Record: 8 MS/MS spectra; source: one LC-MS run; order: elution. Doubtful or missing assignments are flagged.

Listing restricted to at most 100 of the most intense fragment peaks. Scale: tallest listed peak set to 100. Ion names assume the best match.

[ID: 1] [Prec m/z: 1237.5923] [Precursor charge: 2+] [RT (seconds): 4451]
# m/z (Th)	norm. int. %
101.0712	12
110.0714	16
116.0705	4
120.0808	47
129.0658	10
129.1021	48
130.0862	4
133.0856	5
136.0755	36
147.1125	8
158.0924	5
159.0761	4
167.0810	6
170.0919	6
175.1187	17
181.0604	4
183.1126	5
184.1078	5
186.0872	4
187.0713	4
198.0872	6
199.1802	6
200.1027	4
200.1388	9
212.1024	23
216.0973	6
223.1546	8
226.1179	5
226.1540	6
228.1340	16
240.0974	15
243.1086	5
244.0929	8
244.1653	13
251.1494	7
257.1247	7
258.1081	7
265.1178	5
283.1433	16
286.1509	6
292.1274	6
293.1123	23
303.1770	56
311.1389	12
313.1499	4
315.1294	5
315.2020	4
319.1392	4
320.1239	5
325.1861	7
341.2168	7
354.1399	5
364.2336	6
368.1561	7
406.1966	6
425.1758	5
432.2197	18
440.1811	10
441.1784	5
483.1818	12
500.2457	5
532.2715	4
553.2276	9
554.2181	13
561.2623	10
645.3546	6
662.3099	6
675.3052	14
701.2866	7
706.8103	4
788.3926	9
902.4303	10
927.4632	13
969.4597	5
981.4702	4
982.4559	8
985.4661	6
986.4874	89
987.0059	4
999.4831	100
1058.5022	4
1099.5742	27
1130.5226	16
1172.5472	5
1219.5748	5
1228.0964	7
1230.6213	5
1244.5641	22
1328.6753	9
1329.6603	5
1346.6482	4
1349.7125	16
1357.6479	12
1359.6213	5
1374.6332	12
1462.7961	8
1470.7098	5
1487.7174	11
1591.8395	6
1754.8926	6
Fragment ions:
- imm Q, 101.0712
- imm H, 110.0714
- imm F, 120.0808
- imm Y, 136.0755
- y_1-NH3, 158.0924
- int. N[Deamidated]A-CO, 159.0761
- y_1, 175.1187
- int. PN-CO, 184.1078
- int. N[Deamidated]A, 187.0713
- int. NL-CO, 200.1388
- int. PN, 212.1024
- int. QN[Deamidated]-CO, 216.0973
- int. LH-CO, 223.1546
- int. NL, 228.1340
- b_2-H2O, 240.0974
- int. QN[Deamidated], 244.0929
- int. LH, 251.1494
- int. QQ, 257.1247
- b_2, 258.1081
- int. YE-CO, 265.1178
- int. FY-CO, 283.1433
- y_2-NH3, 286.1509
- int. YE, 293.1123
- y_2, 303.1770
- int. FY, 311.1389
- int. QN[Deamidated]A, 315.1294
- int. LPN, 325.1861
- int. ILH, 364.2336
- b_3-H2O, 368.1561
- int. YEI, 406.1966
- y_3, 432.2197
- int. FYE, 440.1811
- b_4-H2O, 483.1818
- b_5-H2O, 554.2181
- y_4, 561.2623
- y_5, 662.3099
- b_6-H2O, 701.2866
- y_8-NH3, 969.4597
- y_8, 986.4874
- y_16 2+, 987.0059
- y_9, 1099.5742
- precursor-H2O 2+, 1228.0964
- y_11, 1349.7125
- b_11, 1374.6332
- y_12, 1462.7961
- b_12, 1487.7174
- y_13, 1591.8395
- y_14, 1754.8926
Likeliest peptide: EQQN[Deamidated]AFYEILHLPNLTEEQR as its M+1 isotope (confidence 0.90)
Species: Staphylococcus aureus | Neutral mass: 2473.170 Da (M+1 peak)

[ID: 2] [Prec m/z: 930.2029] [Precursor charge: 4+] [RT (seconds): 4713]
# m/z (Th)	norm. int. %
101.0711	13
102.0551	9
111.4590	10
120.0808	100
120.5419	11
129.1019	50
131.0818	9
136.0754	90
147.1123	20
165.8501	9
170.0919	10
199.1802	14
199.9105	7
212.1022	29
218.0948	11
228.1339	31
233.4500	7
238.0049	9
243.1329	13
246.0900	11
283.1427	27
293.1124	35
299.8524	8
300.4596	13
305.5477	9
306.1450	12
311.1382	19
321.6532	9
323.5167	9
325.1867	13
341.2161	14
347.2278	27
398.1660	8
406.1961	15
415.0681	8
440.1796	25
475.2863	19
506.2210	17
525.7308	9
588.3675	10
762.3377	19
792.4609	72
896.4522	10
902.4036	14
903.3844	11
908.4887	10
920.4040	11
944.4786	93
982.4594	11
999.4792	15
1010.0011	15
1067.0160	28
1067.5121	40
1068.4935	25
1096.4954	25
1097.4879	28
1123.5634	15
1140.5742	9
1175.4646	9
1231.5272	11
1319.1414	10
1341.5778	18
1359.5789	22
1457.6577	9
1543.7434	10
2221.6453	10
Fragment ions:
- imm Q, 101.0711
- imm E, 102.0551
- imm F, 120.0808
- y_1-H2O, 129.1019
- imm Y, 136.0754
- y_1, 147.1123
- int. PN, 212.1022
- int. NM-CO, 218.0948
- int. LN, 228.1339
- int. EI, 243.1329
- int. NM, 246.0900
- int. FY-CO, 283.1427
- int. YE, 293.1124
- int. SAF, 306.1450
- int. FY, 311.1382
- int. PNL, 325.1867
- int. ILN, 341.2161
- y_3, 347.2278
- int. YEI, 406.1961
- int. FYE, 440.1796
- y_4, 475.2863
- b_4, 506.2210
- b_9-NH3 2+, 525.7308
- y_5, 588.3675
- b_6, 762.3377
- y_7, 792.4609
- b_8-H2O, 902.4036
- b_8-NH3, 903.3844
- b_8, 920.4040
- y_16 2+, 944.4786
- y_17 2+, 1010.0011
- y_18 2+, 1067.0160
- y_18 2+ M+1, 1067.5121
- y_19 2+, 1123.5634
- b_11-H2O, 1341.5778
- b_11, 1359.5789
Likeliest peptide: FN[Deamidated]KDQQSAFYEILNMPNLNEEQRN[Deamidated]GFIQSLK (confidence 0.70) or FN[Deamidated]KDQQSAFYEILNMPN[Deamidated]LNEEQRNGFIQSLK (confidence 0.05)
Neutral mass: 3716.782 Da

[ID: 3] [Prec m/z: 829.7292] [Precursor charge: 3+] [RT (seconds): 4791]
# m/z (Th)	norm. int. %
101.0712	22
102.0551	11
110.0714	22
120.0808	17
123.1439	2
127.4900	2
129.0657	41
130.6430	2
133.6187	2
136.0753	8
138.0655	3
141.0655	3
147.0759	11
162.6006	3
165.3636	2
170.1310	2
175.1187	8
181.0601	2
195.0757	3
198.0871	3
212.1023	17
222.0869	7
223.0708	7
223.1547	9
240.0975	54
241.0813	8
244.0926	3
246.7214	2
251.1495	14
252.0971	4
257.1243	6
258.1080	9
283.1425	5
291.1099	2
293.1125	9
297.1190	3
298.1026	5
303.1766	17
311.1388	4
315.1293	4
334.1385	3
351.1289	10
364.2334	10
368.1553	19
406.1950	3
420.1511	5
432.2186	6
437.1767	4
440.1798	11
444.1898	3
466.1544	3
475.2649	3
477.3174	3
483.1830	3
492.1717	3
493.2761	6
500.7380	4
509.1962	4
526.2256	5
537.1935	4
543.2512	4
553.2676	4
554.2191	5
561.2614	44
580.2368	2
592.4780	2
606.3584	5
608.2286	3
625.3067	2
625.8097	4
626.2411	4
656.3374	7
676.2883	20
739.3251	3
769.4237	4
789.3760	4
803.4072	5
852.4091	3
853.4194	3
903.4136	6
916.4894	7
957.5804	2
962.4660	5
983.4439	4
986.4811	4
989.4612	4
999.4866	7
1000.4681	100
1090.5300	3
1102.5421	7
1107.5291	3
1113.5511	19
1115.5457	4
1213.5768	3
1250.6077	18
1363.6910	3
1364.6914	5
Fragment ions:
- imm Q, 101.0712
- a_1, 102.0551
- imm H, 110.0714
- imm F, 120.0808
- imm Y, 136.0753
- y_1, 175.1187
- int. PN, 212.1023
- int. LH-CO, 223.1547
- b_2-H2O, 240.0975
- b_2-NH3, 241.0813
- int. QN[Deamidated], 244.0926
- int. LH, 251.1495
- int. QQ, 257.1243
- b_2, 258.1080
- int. FY-CO, 283.1425
- int. YE, 293.1125
- y_2, 303.1766
- int. FY, 311.1388
- int. QN[Deamidated]A, 315.1293
- int. N[Deamidated]AF, 334.1385
- int. ILH, 364.2334
- b_3-H2O, 368.1553
- int. YEI, 406.1950
- y_3, 432.2186
- int. FYE, 440.1798
- int. ILHL, 477.3174
- b_4-H2O, 483.1830
- int. EILH, 493.2761
- y_8 2+, 500.7380
- y_4-H2O, 543.2512
- int. FYEI, 553.2676
- b_5-H2O, 554.2191
- y_4, 561.2614
- y_10 2+, 625.8097
- y_5, 676.2883
- y_6, 789.3760
- y_13 2+, 803.4072
- y_7, 903.4136
- y_8-NH3, 983.4439
- y_8, 1000.4681
- y_9, 1113.5511
- y_18 2+, 1115.5457
- y_10, 1250.6077
- y_11, 1363.6910
- y_11 M+1, 1364.6914
Likeliest peptide: EQQN[Deamidated]AFYEILHLPNLN[Deamidated]EEQR (confidence 0.95)
Precursor error: -2.3 ppm | Species: Staphylococcus aureus | Neutral mass: 2486.166 Da

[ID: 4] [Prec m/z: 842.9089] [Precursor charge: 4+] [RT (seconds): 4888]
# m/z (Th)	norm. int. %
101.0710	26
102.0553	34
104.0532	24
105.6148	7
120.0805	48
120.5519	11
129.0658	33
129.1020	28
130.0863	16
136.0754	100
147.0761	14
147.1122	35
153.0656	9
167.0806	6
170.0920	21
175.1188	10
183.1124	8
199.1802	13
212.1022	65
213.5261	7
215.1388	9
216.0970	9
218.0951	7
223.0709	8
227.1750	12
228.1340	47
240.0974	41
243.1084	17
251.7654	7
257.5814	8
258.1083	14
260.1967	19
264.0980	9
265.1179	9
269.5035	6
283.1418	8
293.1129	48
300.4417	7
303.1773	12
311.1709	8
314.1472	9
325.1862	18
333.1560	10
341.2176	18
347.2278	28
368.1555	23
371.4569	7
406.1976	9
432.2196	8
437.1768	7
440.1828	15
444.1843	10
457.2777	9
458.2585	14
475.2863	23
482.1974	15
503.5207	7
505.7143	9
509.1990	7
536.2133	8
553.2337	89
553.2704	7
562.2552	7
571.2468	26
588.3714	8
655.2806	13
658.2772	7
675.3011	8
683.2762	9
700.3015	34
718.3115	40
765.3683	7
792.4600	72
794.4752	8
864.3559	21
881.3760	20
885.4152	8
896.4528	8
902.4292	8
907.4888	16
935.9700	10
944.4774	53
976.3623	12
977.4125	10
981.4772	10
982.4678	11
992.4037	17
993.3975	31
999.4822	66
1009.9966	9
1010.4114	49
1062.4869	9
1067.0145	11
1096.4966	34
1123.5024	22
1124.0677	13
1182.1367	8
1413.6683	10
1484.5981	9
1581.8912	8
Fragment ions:
- imm Q, 101.0710
- a_1, 102.0553
- imm M, 104.0532
- imm F, 120.0805
- y_1-H2O, 129.1020
- y_1-NH3, 130.0863
- imm Y, 136.0754
- y_1, 147.1122
- int. IL-CO, 199.1802
- int. PN, 212.1022
- int. QS, 216.0970
- int. IL, 227.1750
- int. LN, 228.1340
- b_2-H2O, 240.0974
- int. QN, 243.1084
- b_2, 258.1083
- y_2, 260.1967
- int. YE-CO, 265.1179
- int. YE, 293.1129
- int. QNA, 314.1472
- int. PNL, 325.1862
- int. NAF, 333.1560
- int. ILN, 341.2176
- y_3, 347.2278
- b_3-H2O, 368.1555
- int. YEI, 406.1976
- int. FYE, 440.1828
- y_4-H2O, 457.2777
- y_4-NH3, 458.2585
- y_4, 475.2863
- b_4-H2O, 482.1974
- b_5-H2O, 553.2337
- b_5, 571.2468
- y_5, 588.3714
- b_6-H2O, 700.3015
- b_6, 718.3115
- y_7, 792.4600
- b_7-NH3, 864.3559
- b_7, 881.3760
- y_8, 907.4888
- y_16-NH3 2+, 935.9700
- y_16 2+, 944.4774
- b_8-H2O, 992.4037
- b_8-NH3, 993.3975
- y_17 2+, 1009.9966
- b_8, 1010.4114
- y_18 2+, 1067.0145
- b_9, 1123.5024
Likeliest peptide: EQQNAFYEILNMPNLNEEQRN[Deamidated]GFIQSLK (confidence 0.95)
Precursor error: -2.3 ppm | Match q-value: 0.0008 | Species: Staphylococcus aureus | Neutral mass: 3367.606 Da

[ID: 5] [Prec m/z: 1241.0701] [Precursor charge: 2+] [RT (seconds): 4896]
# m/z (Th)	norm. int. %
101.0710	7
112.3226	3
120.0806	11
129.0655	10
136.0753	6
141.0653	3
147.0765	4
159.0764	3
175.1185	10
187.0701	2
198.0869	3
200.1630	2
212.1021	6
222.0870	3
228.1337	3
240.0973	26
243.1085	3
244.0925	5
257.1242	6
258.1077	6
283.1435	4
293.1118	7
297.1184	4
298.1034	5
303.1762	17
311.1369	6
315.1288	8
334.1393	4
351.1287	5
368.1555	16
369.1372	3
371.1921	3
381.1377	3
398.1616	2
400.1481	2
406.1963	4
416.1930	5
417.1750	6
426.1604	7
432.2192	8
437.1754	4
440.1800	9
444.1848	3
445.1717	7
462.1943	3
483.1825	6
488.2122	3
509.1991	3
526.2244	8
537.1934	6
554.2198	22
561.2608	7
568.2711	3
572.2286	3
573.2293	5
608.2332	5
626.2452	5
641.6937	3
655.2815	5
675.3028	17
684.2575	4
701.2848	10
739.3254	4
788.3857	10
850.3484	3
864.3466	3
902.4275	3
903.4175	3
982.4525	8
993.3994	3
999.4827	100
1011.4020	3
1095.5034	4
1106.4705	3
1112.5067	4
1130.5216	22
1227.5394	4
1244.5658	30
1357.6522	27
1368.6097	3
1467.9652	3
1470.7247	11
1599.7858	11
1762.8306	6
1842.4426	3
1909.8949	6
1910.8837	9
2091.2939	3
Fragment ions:
- imm Q, 101.0710
- imm F, 120.0806
- imm Y, 136.0753
- int. N[Deamidated]A-CO, 159.0764
- y_1, 175.1185
- int. N[Deamidated]A, 187.0701
- int. PN, 212.1021
- int. LN, 228.1337
- b_2-H2O, 240.0973
- int. QN[Deamidated], 244.0925
- int. QQ, 257.1242
- b_2, 258.1077
- int. FY-CO, 283.1435
- int. YE, 293.1118
- y_2, 303.1762
- int. FY, 311.1369
- int. QN[Deamidated]A, 315.1288
- int. N[Deamidated]AF, 334.1393
- b_3-H2O, 368.1555
- b_3-NH3, 369.1372
- int. YEI, 406.1963
- y_3, 432.2192
- int. FYE, 440.1800
- int. QN[Deamidated]AF, 462.1943
- b_4-H2O, 483.1825
- b_5-H2O, 554.2198
- y_4, 561.2608
- int. PNLNE, 568.2711
- b_5, 572.2286
- y_5, 675.3028
- b_6-H2O, 701.2848
- y_6, 788.3857
- b_7-H2O, 864.3466
- y_7, 902.4275
- y_8-NH3, 982.4525
- b_8-H2O, 993.3994
- y_8, 999.4827
- b_8, 1011.4020
- b_9-H2O, 1106.4705
- y_18 2+, 1112.5067
- y_9, 1130.5216
- y_10-NH3, 1227.5394
- y_10, 1244.5658
- y_11, 1357.6522
- y_12, 1470.7247
- y_13, 1599.7858
- y_14, 1762.8306
- y_15, 1909.8949
- y_15 M+1, 1910.8837
Likeliest peptide: EQQN[Deamidated]AFYEILNMPNLNEEQR (confidence 0.95)
Precursor error: -0.9 ppm | Species: Staphylococcus aureus | Neutral mass: 2480.126 Da

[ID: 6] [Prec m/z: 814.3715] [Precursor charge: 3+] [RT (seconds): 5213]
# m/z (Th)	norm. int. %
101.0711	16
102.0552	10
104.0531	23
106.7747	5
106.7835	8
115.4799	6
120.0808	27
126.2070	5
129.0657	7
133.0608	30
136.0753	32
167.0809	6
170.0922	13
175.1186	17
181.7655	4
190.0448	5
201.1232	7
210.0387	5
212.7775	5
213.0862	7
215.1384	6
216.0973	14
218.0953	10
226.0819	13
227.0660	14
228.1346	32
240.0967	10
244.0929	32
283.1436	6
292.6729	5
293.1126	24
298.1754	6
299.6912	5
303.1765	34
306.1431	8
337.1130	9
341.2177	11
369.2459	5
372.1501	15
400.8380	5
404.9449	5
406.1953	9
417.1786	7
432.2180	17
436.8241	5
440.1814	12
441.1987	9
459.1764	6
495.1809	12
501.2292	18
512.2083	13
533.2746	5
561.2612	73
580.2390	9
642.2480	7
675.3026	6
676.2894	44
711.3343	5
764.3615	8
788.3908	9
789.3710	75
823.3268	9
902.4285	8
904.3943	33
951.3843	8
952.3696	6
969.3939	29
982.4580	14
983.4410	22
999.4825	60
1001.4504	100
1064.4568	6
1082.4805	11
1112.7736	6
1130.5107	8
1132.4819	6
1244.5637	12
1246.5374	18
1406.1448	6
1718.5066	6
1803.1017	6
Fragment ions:
- imm Q, 101.0711
- imm E, 102.0552
- imm M, 104.0531
- imm F, 120.0808
- imm Y, 136.0753
- y_1, 175.1186
- int. PN[Deamidated], 213.0862
- a_2, 216.0973
- b_2-H2O, 226.0819
- b_2-NH3, 227.0660
- int. LN, 228.1346
- b_2, 244.0929
- int. YE, 293.1126
- y_2, 303.1765
- int. SAF, 306.1431
- int. ILN, 341.2177
- b_3, 372.1501
- int. YEI, 406.1953
- y_3, 432.2180
- int. FYE, 440.1814
- int. PN[Deamidated]LN[Deamidated], 441.1987
- b_4, 459.1764
- y_8 2+, 501.2292
- b_5-H2O, 512.2083
- y_4, 561.2612
- y_5, 676.2894
- y_6, 789.3710
- b_7-NH3, 823.3268
- y_7, 904.3943
- b_8-H2O, 951.3843
- b_8-NH3, 952.3696
- b_8, 969.3939
- y_8-H2O, 983.4410
- y_8, 1001.4504
- b_9-H2O, 1064.4568
- b_9, 1082.4805
- y_9, 1132.4819
- y_10, 1246.5374
Likeliest peptide: DQQSAFYEILNMPN[Deamidated]LN[Deamidated]EEQR (confidence 0.99)
Precursor error: +3.0 ppm | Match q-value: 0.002 | Species: Staphylococcus aureus | Neutral mass: 2440.093 Da

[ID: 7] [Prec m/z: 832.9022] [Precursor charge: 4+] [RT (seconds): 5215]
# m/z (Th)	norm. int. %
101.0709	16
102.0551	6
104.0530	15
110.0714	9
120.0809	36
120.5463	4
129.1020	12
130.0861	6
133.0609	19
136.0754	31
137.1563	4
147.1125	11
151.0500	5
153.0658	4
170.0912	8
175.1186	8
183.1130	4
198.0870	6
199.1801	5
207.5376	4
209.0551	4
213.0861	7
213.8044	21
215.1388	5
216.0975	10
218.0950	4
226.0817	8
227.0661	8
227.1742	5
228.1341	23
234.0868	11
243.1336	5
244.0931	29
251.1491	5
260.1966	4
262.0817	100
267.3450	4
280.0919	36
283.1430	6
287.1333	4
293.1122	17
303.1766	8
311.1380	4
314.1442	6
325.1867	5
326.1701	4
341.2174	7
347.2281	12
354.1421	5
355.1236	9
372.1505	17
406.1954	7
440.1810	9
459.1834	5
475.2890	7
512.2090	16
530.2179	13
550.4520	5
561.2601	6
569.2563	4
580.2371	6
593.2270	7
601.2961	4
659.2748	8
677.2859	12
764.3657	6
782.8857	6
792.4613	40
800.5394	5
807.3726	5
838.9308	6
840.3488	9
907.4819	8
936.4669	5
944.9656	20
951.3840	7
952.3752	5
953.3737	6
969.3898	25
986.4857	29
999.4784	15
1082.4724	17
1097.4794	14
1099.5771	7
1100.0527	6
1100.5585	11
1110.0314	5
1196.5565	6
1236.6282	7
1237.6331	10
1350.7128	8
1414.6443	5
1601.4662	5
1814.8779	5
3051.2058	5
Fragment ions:
- imm Q, 101.0709
- imm E, 102.0551
- imm M, 104.0530
- imm F, 120.0809
- y_1-H2O, 129.1020
- y_1-NH3, 130.0861
- imm Y, 136.0754
- y_1, 147.1125
- int. IL-CO, 199.1801
- int. PN[Deamidated], 213.0861
- int. EI-CO, 215.1388
- a_2, 216.0975
- b_2-H2O, 226.0817
- b_2-NH3, 227.0661
- int. IL, 227.1742
- int. LN, 228.1341
- int. EI, 243.1336
- b_2, 244.0931
- y_2, 260.1966
- int. FY-CO, 283.1430
- int. QSA, 287.1333
- int. YE, 293.1122
- int. FY, 311.1380
- int. PN[Deamidated]L, 326.1701
- int. ILN, 341.2174
- y_3, 347.2281
- b_3-H2O, 354.1421
- b_3-NH3, 355.1236
- b_3, 372.1505
- int. YEI, 406.1954
- int. FYE, 440.1810
- b_4, 459.1834
- y_4, 475.2890
- b_5-H2O, 512.2090
- b_5, 530.2179
- int. PN[Deamidated]LNE, 569.2563
- b_6-H2O, 659.2748
- b_6, 677.2859
- y_7, 792.4613
- y_14 2+, 838.9308
- b_7, 840.3488
- y_8, 907.4819
- y_16-NH3 2+, 936.4669
- y_16 2+, 944.9656
- b_8-H2O, 951.3840
- b_8-NH3, 952.3752
- b_8-NH3 M+1, 953.3737
- b_8, 969.3898
- y_25 3+, 986.4857
- b_9, 1082.4724
Likeliest peptide: DQQSAFYEILNMPN[Deamidated]LNEEQRN[Deamidated]GFIQSLK (confidence 0.45) or DQQSAFYEILNMPNLN[Deamidated]EEQRN[Deamidated]GFIQSLK (confidence 0.30) or DQQSAFYEILNMPNLNEEQ[Deamidated]RN[Deamidated]GFIQSLK (confidence 0.10)
Species: Staphylococcus aureus | Neutral mass: 3327.580 Da

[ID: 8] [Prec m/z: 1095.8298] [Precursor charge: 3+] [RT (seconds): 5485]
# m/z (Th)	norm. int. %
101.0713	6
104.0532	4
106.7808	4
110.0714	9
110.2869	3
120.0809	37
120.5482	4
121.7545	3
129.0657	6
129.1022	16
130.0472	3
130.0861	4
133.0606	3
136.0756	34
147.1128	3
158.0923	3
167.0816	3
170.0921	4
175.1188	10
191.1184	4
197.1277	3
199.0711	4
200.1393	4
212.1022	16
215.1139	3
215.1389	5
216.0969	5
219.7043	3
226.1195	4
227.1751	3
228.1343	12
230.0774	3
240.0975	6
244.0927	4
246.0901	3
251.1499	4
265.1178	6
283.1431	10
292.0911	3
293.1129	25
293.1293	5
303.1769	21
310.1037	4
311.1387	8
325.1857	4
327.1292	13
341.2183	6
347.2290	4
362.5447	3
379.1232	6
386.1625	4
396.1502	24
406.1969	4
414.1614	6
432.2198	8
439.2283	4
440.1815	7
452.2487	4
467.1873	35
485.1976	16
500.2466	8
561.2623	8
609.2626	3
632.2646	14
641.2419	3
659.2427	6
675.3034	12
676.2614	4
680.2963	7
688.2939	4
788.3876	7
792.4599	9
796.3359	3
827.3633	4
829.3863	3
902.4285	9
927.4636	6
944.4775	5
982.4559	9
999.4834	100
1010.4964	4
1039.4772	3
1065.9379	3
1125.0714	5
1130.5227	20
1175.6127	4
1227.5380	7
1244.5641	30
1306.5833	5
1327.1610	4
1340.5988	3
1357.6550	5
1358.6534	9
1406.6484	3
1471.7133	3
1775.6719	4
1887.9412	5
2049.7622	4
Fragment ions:
- imm Q, 101.0713
- imm M, 104.0532
- imm F, 120.0809
- imm Y, 136.0756
- y_1-NH3, 158.0923
- y_1, 175.1188
- int. LN-CO, 200.1393
- int. PN, 212.1022
- int. NE-CO, 216.0969
- int. IL, 227.1751
- int. LN, 228.1343
- int. DN, 230.0774
- int. NE, 244.0927
- int. NM, 246.0901
- int. YE-CO, 265.1178
- int. FY-CO, 283.1431
- int. YE, 293.1129
- y_2, 303.1769
- int. FY, 311.1387
- int. PNL, 325.1857
- int. ILN, 341.2183
- int. YEI, 406.1969
- y_3, 432.2198
- int. PNLN, 439.2283
- int. FYE, 440.1815
- y_8 2+, 500.2466
- y_4, 561.2623
- b_6-NH3, 659.2427
- y_5, 675.3034
- b_6, 676.2614
- b_12 2+, 688.2939
- y_6, 788.3876
- y_7, 902.4285
- y_8-NH3, 982.4559
- y_8, 999.4834
- y_17-NH3 2+, 1039.4772
- y_9, 1130.5227
- y_10-NH3, 1227.5380
- y_10, 1244.5641
- y_11, 1357.6550
- y_11 M+1, 1358.6534
Likeliest peptide: ADNNFNKEQ[Deamidated]QNAFYEILNMPNLNEEQR as its M+1 isotope (confidence 0.60) or ADNNFNKEQQ[Deamidated]N[Deamidated]AFYEILNMPNLNEEQR (confidence 0.10) or ADNNFNKEQ[Deamidated]QN[Deamidated]AFYEILNMPNLNEEQR (confidence 0.05)
Neutral mass: 3284.468 Da (M+1 peak)

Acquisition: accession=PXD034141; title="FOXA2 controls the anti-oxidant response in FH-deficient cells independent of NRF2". Sample origin: Mus musculus. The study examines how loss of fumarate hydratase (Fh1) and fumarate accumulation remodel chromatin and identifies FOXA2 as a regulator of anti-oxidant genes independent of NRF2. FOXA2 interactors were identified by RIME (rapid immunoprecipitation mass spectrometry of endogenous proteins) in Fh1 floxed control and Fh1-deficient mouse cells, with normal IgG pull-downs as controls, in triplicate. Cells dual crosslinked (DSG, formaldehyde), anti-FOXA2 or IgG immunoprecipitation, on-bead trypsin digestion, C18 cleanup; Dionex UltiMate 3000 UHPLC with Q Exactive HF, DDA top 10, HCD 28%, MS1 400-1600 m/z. Conditions of this sample: strain: Fh1-/- clone 1 cell line; material: cells; genotype: Fh1 knockout; treatment: normal IgG pull-down; time: 48 hours culture; extract: RIME immunoprecipitation, on-bead tryptic digest. Protein digestion was performed with trypsin. Fragment spectra were generated by HCD and measured on Q Exactive HF.